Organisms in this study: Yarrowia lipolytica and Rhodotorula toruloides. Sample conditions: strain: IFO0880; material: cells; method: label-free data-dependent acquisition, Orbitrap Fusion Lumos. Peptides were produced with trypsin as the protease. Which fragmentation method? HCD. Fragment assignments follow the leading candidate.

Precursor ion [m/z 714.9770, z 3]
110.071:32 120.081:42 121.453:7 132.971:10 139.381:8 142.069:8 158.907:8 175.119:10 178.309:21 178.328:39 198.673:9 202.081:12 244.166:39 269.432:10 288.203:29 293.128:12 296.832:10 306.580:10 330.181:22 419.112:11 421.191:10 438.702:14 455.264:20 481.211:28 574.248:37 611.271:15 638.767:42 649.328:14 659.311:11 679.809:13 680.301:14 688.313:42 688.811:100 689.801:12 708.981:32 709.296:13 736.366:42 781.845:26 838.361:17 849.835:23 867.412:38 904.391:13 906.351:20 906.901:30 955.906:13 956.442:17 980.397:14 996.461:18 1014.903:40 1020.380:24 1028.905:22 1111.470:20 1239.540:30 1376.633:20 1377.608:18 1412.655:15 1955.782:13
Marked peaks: 175.119 -> y_1 +R; 288.203 -> y_2 +L; 649.328 -> y_5 +MTE; 736.366 -> y_6 +S; 867.412 -> y_7 +M; 996.461 -> y_8 +E; 1111.470 -> y_9 +D; 1239.540 -> y_11 +GA; 688.811 -> y_12^2 +H; 838.361 -> y_15^2 +ALD; 906.901 -> y_16^2 +H; 202.081 -> b_2 +SN; 904.391 -> b_8; 481.211 -> b_9^2 +G; 574.248 -> b_11^2 +AD; 638.767 -> b_12^2 +E; 611.271 -> y_11-H2O^2; 680.301 -> y_12-NH3^2; 708.981 -> p-H2O^3; 709.296 -> p-NH3^3; 110.071 -> Imm-H
Proposed sequence: SNEHALDHGADEMSMTELR
Assignment confidence: very high
Runners-up: none in contention
Mods: none | Calculated mass: 2141.9106 Da | Mass error: -0.7 ppm | Intensity explained: 47% | Source protein: BY PROTMAP: gi|472581993|gb|EMS19701.1| putative regulator of cell polarity [Rhodosporidium toruloides NP11] gi|647395042|emb|CDR36278.1| RHTO0S01e18140g1_1 [Rhodosporidium toruloides] (FGENESH: predicted gene_1.819, A0A0K3C7X9) | Organism: Rhodotorula toruloides | Measured neutral mass: 2141.909 Da | Order taken from the database: S1-N2, A5-D7, M15-E17